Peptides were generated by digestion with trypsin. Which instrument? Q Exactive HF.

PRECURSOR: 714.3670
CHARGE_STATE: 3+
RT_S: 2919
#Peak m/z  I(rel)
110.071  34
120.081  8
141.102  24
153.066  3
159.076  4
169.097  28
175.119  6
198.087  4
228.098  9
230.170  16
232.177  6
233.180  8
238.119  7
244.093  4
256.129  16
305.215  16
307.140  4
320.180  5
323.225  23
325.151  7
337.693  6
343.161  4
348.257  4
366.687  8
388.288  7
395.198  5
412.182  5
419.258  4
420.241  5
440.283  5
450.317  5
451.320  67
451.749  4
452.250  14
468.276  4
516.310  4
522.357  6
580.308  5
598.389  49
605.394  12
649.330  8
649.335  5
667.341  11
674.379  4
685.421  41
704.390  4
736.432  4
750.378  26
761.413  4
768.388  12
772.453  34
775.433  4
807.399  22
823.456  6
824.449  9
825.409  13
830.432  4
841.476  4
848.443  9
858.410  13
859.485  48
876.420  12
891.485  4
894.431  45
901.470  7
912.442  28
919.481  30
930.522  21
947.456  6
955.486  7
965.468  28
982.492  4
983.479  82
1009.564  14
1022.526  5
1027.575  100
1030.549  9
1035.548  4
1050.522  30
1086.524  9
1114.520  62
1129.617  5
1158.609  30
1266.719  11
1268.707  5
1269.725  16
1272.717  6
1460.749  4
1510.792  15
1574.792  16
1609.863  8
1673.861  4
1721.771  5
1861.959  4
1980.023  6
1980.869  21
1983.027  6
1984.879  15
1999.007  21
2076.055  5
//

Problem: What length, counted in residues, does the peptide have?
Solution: It has 15 residues.

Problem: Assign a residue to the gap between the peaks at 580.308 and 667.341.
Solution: Peak-to-peak difference 87.033; matches serine (S), residue mass 87.032.

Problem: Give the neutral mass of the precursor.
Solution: In daltons, 2140.079, from (m/z − 1.00728) × 3.

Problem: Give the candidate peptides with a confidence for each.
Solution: [TMTpro]-M[Oxidation]QSTGSAMPASSSFK[TMTpro]
Est. probability: 99%

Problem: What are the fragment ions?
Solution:
120.08  F immonium
141.10  PA-CO internal
159.08  TG internal
169.10  PA internal
238.12  PAS-H2O internal
256.13  PAS internal
305.22  tag ion
343.16  PASS internal
451.32  y_1
452.25  b_1
516.31  b_2-CH4SO
580.31  b_2
598.39  y_2
649.33  b_3-H2O
667.34  b_3
685.42  y_3
704.39  b_4-CH4SO
750.38  b_4-H2O
761.41  b_5-CH4SO
768.39  b_4
772.45  y_4
807.40  b_5-H2O
825.41  b_5
841.48  y_5-H2O
848.44  b_6-CH4SO
859.49  y_5
894.43  b_6-H2O
912.44  b_6
919.48  b_7-CH4SO
930.52  y_6
955.49  a_7
965.47  b_7-H2O
983.48  b_7
1009.56  y_7-H2O
1027.58  y_7
1050.52  b_8-CH4SO
1086.52  a_8
1114.52  b_8
1158.61  y_8